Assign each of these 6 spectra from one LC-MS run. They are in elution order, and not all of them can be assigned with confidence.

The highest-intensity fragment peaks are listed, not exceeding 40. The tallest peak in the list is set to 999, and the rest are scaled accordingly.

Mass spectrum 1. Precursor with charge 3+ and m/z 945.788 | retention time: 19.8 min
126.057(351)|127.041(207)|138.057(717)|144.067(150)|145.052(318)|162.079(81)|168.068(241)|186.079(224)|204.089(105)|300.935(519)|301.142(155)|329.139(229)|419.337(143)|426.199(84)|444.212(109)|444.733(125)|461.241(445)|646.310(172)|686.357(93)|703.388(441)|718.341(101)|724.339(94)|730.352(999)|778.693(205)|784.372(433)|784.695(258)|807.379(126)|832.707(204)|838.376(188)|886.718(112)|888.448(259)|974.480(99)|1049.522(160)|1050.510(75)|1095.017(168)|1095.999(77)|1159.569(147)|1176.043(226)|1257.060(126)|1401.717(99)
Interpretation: unknown

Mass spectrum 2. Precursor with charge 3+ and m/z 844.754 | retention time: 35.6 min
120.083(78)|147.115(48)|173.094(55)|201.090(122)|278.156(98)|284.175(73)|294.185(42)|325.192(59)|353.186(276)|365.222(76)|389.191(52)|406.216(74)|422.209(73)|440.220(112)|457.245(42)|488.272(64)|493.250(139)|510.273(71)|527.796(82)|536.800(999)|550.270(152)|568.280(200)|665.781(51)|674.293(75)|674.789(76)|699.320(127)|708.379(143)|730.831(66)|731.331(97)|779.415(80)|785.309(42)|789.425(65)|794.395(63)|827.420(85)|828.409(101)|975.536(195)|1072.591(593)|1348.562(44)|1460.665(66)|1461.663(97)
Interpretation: unassigned

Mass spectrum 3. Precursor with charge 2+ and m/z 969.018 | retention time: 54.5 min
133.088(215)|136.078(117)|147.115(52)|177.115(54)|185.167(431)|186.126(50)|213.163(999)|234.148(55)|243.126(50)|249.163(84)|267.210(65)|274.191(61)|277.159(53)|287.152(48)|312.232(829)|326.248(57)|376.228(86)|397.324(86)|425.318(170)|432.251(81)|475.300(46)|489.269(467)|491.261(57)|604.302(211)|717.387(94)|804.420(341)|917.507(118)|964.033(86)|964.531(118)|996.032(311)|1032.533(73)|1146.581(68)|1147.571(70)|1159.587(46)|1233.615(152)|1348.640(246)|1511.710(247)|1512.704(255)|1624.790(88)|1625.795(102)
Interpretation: no confident match

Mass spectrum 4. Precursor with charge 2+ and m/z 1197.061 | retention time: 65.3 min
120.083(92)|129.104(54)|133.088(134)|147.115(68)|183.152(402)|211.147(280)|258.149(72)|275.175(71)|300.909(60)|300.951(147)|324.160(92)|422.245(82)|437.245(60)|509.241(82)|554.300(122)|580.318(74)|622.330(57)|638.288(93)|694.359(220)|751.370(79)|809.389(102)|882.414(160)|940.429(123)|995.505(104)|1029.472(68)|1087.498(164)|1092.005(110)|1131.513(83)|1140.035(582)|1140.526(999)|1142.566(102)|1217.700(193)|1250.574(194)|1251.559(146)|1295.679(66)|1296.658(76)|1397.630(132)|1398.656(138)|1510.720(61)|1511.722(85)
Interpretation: no confident match

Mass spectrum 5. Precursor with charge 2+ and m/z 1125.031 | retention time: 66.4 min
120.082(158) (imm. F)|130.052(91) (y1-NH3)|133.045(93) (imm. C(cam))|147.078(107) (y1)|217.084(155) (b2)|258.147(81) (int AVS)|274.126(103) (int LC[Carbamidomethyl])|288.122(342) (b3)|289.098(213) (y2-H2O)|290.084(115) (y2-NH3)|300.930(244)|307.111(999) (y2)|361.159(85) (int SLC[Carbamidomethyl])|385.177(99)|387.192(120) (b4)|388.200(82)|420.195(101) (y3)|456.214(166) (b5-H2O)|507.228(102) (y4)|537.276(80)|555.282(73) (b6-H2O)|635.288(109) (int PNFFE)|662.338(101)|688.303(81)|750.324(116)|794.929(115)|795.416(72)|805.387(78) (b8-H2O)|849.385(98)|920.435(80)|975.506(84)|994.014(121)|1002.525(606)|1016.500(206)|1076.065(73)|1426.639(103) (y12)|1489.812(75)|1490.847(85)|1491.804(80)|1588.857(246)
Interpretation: SEAVSVSYPNFFEDVASLC[Carbamidomethyl]Q
ID confidence: 0.90

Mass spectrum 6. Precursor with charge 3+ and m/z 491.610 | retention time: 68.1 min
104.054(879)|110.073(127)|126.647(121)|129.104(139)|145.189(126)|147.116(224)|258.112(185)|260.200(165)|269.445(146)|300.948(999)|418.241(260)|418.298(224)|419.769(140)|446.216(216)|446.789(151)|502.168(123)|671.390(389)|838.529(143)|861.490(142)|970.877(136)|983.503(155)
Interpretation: unidentified

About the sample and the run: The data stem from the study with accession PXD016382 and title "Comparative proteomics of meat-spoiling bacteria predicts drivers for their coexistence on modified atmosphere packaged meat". Sample details: material: bacterial cells; medium: meat simulation medium; time: exponential growth phase. The protease used was trypsin. Spectra were acquired by HCD fragmentation; the instrument was Q Exactive HF-X.